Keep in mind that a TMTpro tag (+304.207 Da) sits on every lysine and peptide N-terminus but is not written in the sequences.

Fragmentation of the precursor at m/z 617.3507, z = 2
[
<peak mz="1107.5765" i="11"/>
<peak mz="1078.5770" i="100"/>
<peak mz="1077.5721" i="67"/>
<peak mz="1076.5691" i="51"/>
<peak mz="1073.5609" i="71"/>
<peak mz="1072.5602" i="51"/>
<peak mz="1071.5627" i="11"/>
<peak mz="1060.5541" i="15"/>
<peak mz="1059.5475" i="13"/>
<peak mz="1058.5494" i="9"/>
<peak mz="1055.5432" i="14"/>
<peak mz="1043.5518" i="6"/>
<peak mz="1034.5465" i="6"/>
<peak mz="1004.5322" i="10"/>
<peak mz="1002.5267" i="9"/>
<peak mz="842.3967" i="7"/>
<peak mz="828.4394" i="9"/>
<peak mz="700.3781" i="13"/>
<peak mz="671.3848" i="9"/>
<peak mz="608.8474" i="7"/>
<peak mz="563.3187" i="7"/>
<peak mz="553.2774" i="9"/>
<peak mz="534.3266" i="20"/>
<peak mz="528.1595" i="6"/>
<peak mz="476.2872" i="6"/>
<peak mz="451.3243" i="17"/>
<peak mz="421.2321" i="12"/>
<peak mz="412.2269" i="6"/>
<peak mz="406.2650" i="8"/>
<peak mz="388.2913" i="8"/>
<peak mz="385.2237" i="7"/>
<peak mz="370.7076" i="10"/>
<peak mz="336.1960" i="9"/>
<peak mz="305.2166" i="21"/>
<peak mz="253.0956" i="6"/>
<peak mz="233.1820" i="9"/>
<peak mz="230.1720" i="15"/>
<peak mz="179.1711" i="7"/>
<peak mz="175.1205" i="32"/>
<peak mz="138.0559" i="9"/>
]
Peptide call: TQHSTLSR
Certainty: 99%
Modifications: only the fixed ones | Mass error: +5.7 ppm | Intensity explained: 21%
Fragment matches:
[
<peak mz="1107.5765" i="11"/> "?"
<peak mz="1078.5770" i="100"/> "?"
<peak mz="1077.5721" i="67"/> "?"
<peak mz="1076.5691" i="51"/> "?"
<peak mz="1073.5609" i="71"/> "?"
<peak mz="1072.5602" i="51"/> "?"
<peak mz="1071.5627" i="11"/> "?"
<peak mz="1060.5541" i="15"/> "?"
<peak mz="1059.5475" i="13"/> "?"
<peak mz="1058.5494" i="9"/> "?"
<peak mz="1055.5432" i="14"/> "?"
<peak mz="1043.5518" i="6"/> "?"
<peak mz="1034.5465" i="6"/> "?"
<peak mz="1004.5322" i="10"/> "?"
<peak mz="1002.5267" i="9"/> "?"
<peak mz="842.3967" i="7"/> "?"
<peak mz="828.4394" i="9"/> "y7"
<peak mz="700.3781" i="13"/> "y6"
<peak mz="671.3848" i="9"/> "b3"
<peak mz="608.8474" i="7"/> "?"
<peak mz="563.3187" i="7"/> "y5"
<peak mz="553.2774" i="9"/> "?"
<peak mz="534.3266" i="20"/> "b2"
<peak mz="528.1595" i="6"/> "?"
<peak mz="476.2872" i="6"/> "y4"
<peak mz="451.3243" i="17"/> "?"
<peak mz="421.2321" i="12"/> "b5-H2O 2+"
<peak mz="412.2269" i="6"/> "?"
<peak mz="406.2650" i="8"/> "b1"
<peak mz="388.2913" i="8"/> "?"
<peak mz="385.2237" i="7"/> "?"
<peak mz="370.7076" i="10"/> "b4-H2O 2+"
<peak mz="336.1960" i="9"/> "?"
<peak mz="305.2166" i="21"/> "whole tag"
<peak mz="253.0956" i="6"/> "?"
<peak mz="233.1820" i="9"/> "?"
<peak mz="230.1720" i="15"/> "?"
<peak mz="179.1711" i="7"/> "?"
<peak mz="175.1205" i="32"/> "y1"
<peak mz="138.0559" i="9"/> "?"
]

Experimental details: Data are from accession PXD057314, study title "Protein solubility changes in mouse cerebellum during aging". Derived from Mus musculus. Conditions of this sample: run type: fraction series; material: cerebellum; fraction: 42. Cleavage enzyme: trypsin. How were the spectra acquired? On Orbitrap Exploris 480, using HCD.